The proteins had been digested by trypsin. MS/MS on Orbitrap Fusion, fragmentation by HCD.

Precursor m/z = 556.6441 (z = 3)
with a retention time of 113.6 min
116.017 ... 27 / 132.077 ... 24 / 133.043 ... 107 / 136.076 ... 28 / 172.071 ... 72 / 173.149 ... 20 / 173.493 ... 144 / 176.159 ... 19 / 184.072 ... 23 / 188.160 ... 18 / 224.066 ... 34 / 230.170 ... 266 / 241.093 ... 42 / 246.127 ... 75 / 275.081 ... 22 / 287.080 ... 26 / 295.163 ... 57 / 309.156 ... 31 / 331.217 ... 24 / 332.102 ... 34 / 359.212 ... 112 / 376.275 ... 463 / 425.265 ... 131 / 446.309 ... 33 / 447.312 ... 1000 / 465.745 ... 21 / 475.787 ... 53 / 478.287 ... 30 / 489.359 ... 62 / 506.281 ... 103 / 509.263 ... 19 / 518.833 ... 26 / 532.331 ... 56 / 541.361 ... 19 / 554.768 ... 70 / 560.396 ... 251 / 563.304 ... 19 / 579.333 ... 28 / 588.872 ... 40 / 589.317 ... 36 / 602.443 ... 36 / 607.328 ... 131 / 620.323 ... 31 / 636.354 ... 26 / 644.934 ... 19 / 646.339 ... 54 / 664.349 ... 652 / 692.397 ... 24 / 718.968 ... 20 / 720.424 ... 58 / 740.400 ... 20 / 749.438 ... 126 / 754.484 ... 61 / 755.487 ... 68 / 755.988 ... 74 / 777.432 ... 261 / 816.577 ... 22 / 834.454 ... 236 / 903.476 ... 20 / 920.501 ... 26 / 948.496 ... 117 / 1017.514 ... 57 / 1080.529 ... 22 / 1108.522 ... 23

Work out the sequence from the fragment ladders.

Precursor neutral mass is 1666.910 Da (m/z 556.6441, charge state 3+).

y series, C-terminal residue first, counted from water plus a proton (19.018):
y1 376.275: +357.257 = K(+229.16)
y2 447.312: +71.037 = A
y3 560.396: +113.084 = L/I
y4 720.424: +160.028 = C(+57.02)
Remainder from the last y ion to MH+: 947.49 = unidentified residues

b series | from N-terminus | start H+ (1.007):
b1 359.212: +358.205 = E with the terminal +229.16
b2 506.281: +147.069 = F
b3 607.328: +101.047 = T
b4 664.349: +57.021 = G
b5 777.432: +113.083 = L/I
b6 834.454: +57.022 = G
b7 948.496: +114.042 = N
b8 1108.522: +160.026 = C(+57.02)
Delta (MH+ - H2O - last b): 541.39 = unidentified residues

The peptide that matches is (tmt)-EFTGLGNC(cam)LAK(tmt), with a calculated mass of 1666.912 Da. Telling L from I takes more than these masses.

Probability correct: 0.99
Peak labels:
| m/z | ion |
|---|---|
| 133.043 | imm(C(cam)) |
| 172.071 | int. GN |
| 230.170 | cleaved tag |
| 275.081 | int. NC(cam) |
| 331.217 | a1 |
| 332.102 | int. GNC(cam) |
| 359.212 | b1 |
| 376.275 | y1 |
| 447.312 | y2 |
| 478.287 | a2 |
| 506.281 | b2 |
| 560.396 | y3 |
| 579.333 | a3 |
| 589.317 | b3-H2O |
| 607.328 | b3 |
| 636.354 | a4 |
| 646.339 | b4-H2O |
| 664.349 | b4 |
| 720.424 | y4 |
| 749.438 | a5 |
| 777.432 | b5 |
| 834.454 | b6 |
| 920.501 | a7 |
| 948.496 | b7 |
| 1080.529 | a8 |
| 1108.522 | b8 |